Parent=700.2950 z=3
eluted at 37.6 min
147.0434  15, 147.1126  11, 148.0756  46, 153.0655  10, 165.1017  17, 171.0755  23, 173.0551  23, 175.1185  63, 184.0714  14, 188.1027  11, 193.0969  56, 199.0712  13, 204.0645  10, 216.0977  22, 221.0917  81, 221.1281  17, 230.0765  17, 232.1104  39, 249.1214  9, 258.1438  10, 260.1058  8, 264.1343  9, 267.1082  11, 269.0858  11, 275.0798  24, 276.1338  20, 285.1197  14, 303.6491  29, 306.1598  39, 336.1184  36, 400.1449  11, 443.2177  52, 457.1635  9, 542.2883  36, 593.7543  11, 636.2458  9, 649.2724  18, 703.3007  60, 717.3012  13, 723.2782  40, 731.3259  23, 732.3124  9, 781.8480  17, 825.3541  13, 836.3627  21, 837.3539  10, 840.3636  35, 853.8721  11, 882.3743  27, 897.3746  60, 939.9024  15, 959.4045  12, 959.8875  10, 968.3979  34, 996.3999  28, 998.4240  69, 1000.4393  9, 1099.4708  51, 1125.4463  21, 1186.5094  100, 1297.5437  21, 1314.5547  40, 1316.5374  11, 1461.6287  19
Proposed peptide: unidentified
Observed mass: 2097.863 Da

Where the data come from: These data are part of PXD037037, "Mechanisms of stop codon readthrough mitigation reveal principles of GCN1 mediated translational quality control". The study covers Caenorhabditis elegans and Homo sapiens. Proteolysis was carried out with trypsin. Spectra were recorded on Q Exactive HF using HCD fragmentation.